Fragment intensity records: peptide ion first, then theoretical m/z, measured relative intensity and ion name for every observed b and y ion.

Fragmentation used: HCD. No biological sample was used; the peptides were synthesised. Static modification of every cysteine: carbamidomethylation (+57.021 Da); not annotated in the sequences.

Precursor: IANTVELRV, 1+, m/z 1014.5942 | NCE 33
(185.128, 9) [b2] (274.187, 11) [y2] (299.171, 17) [b3] (387.271, 100) [y3] (400.219, 39) [b4] (499.287, 24) [b5] (516.314, 11) [y4] (615.382, 9) [y5] (628.330, 23) [b6] (716.430, 10) [y6]
(741.414, 9) [b7] (830.473, 5) [y7] (897.515, 38) [b8]

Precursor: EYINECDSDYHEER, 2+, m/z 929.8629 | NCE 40
(175.119, 50) [y1] (293.113, 56) [b2] (304.162, 53) [y2] (406.197, 4) [b3] (433.204, 30) [y3] (468.196, 2) [y7(2+)] (570.263, 36) [y4] (733.326, 100) [y5] (848.353, 10) [y6] (935.385, 45) [y7]
(1050.412, 19) [y8] (1210.443, 23) [y9] (1339.486, 11) [y10] (1453.528, 15) [y11] (1566.613, 1) [y12]

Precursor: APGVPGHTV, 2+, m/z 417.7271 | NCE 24
(118.086, 1) [y1] (169.097, 14) [b2] (219.134, 5) [y2] (226.119, 10) [b3] (255.637, 3) [y5(2+)] (325.187, 31) [b4] (356.193, 4) [y3] (359.188, 4) [b8(2+)] (382.208, 97) [y8(2+)] (413.214, 2) [y4]
(510.267, 100) [y5] (609.336, 4) [y6] (616.320, 3) [b7] (666.357, 27) [y7] (763.410, 4) [y8]

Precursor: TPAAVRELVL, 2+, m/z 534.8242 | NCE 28
(132.102, 22) [y1] (199.108, 30) [b2] (231.170, 20) [y2] (270.145, 18) [b3] (341.182, 11) [b4] (363.201, 9) [b7(2+)] (419.743, 61) [b8(2+)] (440.250, 3) [b5] (469.277, 52) [b9(2+)] (484.300, 100) [y9(2+)]
(596.352, 3) [b6] (629.398, 14) [y5] (725.394, 10) [b7] (728.466, 26) [y6] (799.504, 44) [y7] (838.478, 50) [b8] (870.541, 76) [y8] (937.547, 28) [b9] (967.594, 12) [y9]

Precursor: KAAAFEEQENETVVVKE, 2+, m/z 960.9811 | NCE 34
(148.060, 3) [y1] (200.139, 5) [b2] (271.176, 14) [b3] (276.155, 100) [y2] (342.214, 20) [b4] (375.224, 31) [y3] (474.292, 17) [y4] (489.282, 22) [b5] (559.759, 8) [b10(2+)] (573.361, 6) [y5]
(618.325, 19) [b6] (624.281, 22) [b11(2+)] (674.408, 3) [y6] (674.804, 17) [b12(2+)] (724.339, 5) [b13(2+)] (747.367, 16) [b7] (875.426, 14) [b8] (917.494, 6) [y8] (1004.468, 17) [b9] (1046.536, 5) [y9]
(1118.511, 9) [b10] (1174.595, 3) [y10] (1247.554, 8) [b11] (1303.638, 5) [y11] (1348.602, 9) [b12] (1447.670, 8) [b13] (1546.738, 3) [b14]

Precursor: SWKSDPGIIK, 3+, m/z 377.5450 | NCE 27
(147.113, 45) [y1] (187.144, 1) [y3(2+)] (260.197, 50) [y2] (264.181, 73) [y5(2+)] (274.119, 28) [b2] (302.640, 27) [b5(2+)] (351.166, 4) [b6(2+)] (373.281, 17) [y3] (379.677, 3) [b7(2+)] (402.214, 6) [b3]
(429.258, 28) [y8(2+)] (430.302, 64) [y4] (489.246, 13) [b4] (522.298, 13) [y9(2+)] (527.355, 100) [y5] (604.273, 49) [b5] (642.382, 4) [y6] (729.414, 26) [y7] (758.347, 20) [b7] (857.509, 6) [y8]
(871.431, 5) [b8]

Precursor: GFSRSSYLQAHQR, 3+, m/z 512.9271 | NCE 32
(175.119, 15) [y1] (205.097, 6) [b2] (220.622, 18) [y3(2+)] (256.140, 9) [y4(2+)] (303.178, 24) [y2] (311.651, 17) [b6(2+)] (320.170, 4) [y5(2+)] (376.712, 8) [y6(2+)] (393.182, 3) [b7(2+)] (440.236, 54) [y3]
(449.725, 2) [b8(2+)] (458.243, 2) [y7(2+)] (511.274, 94) [y4] (535.262, 2) [b5] (549.272, 2) [b10(2+)] (617.802, 2) [b11(2+)] (622.294, 62) [b6] (639.332, 78) [y5] (666.842, 25) [y11(2+)] (752.416, 14) [y6]
(785.358, 100) [b7] (898.442, 48) [b8] (915.480, 2) [y7] (1026.500, 9) [b9] (1097.537, 9) [b10]

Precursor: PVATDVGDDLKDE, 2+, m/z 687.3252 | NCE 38
(148.060, 10) [y1] (197.128, 100) [b2] (263.087, 8) [y2] (268.166, 43) [b3] (369.213, 11) [b4] (391.182, 59) [y3] (484.240, 30) [b5] (504.266, 21) [y4] (583.309, 5) [b6] (619.293, 9) [y5]
(734.320, 4) [y6] (755.357, 4) [b8] (791.342, 16) [y7] (870.384, 11) [b9] (890.410, 11) [y8] (1005.437, 5) [y9] (1106.485, 7) [y10] (1177.522, 16) [y11] (1276.590, 4) [y12]

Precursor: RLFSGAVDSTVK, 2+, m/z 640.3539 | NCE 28
(147.113, 79) [y1] (246.181, 45) [y2] (270.192, 3) [b2] (316.679, 3) [b6(2+)] (347.229, 11) [y3] (366.214, 12) [b7(2+)] (417.261, 5) [b3] (423.727, 19) [b8(2+)] (434.261, 77) [y4] (467.243, 8) [b9(2+)]
(504.293, 4) [b4] (517.767, 3) [b10(2+)] (549.288, 13) [y5] (561.314, 5) [b5] (567.301, 2) [b11(2+)] (632.352, 63) [b6] (648.356, 3) [y6] (731.420, 30) [b7] (776.415, 3) [y8] (846.447, 100) [b8]
(863.447, 5) [y9] (933.479, 18) [b9] (1010.515, 4) [y10] (1034.526, 61) [b10] (1123.599, 6) [y11] (1133.595, 53) [b11]

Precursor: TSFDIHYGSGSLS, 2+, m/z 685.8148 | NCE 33
(106.050, 36) [y1] (110.071, 27) [H immonium] (189.087, 100) [b2] (219.134, 62) [y2] (306.166, 1) [y3] (336.155, 3) [b3] (451.182, 34) [b4] (504.725, 1) [b9(2+)] (507.241, 4) [y6] (533.235, 3) [b10(2+)]
(564.266, 9) [b5] (576.751, 3) [b11(2+)] (670.304, 9) [y7] (701.325, 48) [b6] (807.363, 20) [y8] (864.389, 35) [b7] (920.447, 11) [y9] (921.410, 14) [b8] (1008.442, 10) [b9] (1035.474, 13) [y10]
(1065.464, 17) [b10] (1152.496, 55) [b11] (1182.543, 17) [y11] (1265.580, 2) [b12] (1269.575, 4) [y12]